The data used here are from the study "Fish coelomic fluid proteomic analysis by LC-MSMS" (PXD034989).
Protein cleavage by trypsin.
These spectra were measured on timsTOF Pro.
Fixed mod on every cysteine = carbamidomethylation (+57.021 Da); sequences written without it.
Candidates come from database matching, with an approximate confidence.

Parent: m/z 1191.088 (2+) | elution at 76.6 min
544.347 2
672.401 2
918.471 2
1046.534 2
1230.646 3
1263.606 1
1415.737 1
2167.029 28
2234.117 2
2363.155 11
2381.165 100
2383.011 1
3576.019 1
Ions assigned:
| m/z | ion |
|---|---|
| 544.347 | y5 |
| 672.401 | y6 +Q |
| 918.471 | y8 +DM |
| 1046.534 | y9 +Q |
| 1230.646 | y11 +LA |
| 1415.737 | y13 +GQ |
| 2167.029 | y20 |
| 2381.165 | precursor |
Putative peptide: LTPYTDSSTGQLAQDMQLLGNK [0.90]
Modifications: none | Theoretical neutral mass: 2380.1580 Da | Backbone bonds with an ion: 7 of 21 | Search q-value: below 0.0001 | Measured neutral mass: 2380.161 Da